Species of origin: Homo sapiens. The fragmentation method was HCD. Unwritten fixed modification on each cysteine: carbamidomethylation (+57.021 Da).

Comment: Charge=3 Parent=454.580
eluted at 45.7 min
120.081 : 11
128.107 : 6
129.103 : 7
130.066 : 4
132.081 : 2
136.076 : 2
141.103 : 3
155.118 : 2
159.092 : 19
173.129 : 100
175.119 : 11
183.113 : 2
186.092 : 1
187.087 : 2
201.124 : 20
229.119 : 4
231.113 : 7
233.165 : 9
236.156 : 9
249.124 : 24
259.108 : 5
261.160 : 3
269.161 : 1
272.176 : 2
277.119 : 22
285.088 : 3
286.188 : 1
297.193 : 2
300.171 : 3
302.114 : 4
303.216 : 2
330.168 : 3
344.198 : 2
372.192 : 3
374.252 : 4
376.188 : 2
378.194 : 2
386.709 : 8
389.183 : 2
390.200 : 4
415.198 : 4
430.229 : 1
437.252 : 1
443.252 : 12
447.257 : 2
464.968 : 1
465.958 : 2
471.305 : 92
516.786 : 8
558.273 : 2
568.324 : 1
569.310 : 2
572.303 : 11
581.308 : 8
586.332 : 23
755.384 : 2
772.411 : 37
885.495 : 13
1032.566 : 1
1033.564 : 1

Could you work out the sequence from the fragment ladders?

Precursor neutral mass is 1360.718 Da (m/z 454.580, charge state 3+).

y series, C-terminal residue first, counted from water plus a proton (19.018):
y1 175.119: +156.101 = R
y2 303.216: +128.097 = K
y3 374.252: +71.036 = A
y4 471.305: +97.053 = P
y5 586.332: +115.027 = D
y6 772.411: +186.079 = W
y7 885.495: +113.084 = L/I
y8 1032.566: +147.071 = F
Remainder from the last y ion to MH+: 329.16 = residues not identified by this step

Take a proton (1.007) as the start and read the b series from the N-terminus:
b2 201.124: +200.117 = a gap that could be L/I + S, or T + V
b3 330.168: +129.044 = E

These singly charged ions give only part of the sequence: [gap 200.117]EFLWDPAKR. I and L are not distinguished.

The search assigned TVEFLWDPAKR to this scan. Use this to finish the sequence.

TV weighs 200.116, for the gap of 200.117.
The peptide's calculated mass is 1360.714 Da.

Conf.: 0.99
Labelled peaks: 173.129 is a2 | 471.305 is y4 | 772.411 is y6 | 249.124 is int EF-CO | 586.332 is y5 | 277.119 is int EF | 201.124 is b2 | 159.092 is imm. W | 885.495 is y7 | 443.252 is y7²⁺ | 175.119 is y1 | 120.081 is imm. F | 233.165 is int FL-CO | 236.156 is y4²⁺ | 581.308 is y9²⁺ | 516.786 is y8²⁺ | 386.709 is y6²⁺ | 259.108 is int EF-H2O | 390.200 is int EFL | 229.119 is int VE | 415.198 is int LWD | 374.252 is y3 | 302.114 is int WD | 300.171 is int LW | 372.192 is int EFL-H2O | 261.160 is int FL | 330.168 is b3 | 272.176 is int LW-CO | 303.216 is y2 | 376.188 is int VEF | 378.194 is y6-NH3²⁺ | 297.193 is int PAK | 183.113 is b2-H2O | 569.310 is y5-NH3 | 755.384 is y6-NH3 | 1033.564 is y8 13C | 1032.566 is y8 | 286.188 is y2-NH3 | 568.324 is y5-H2O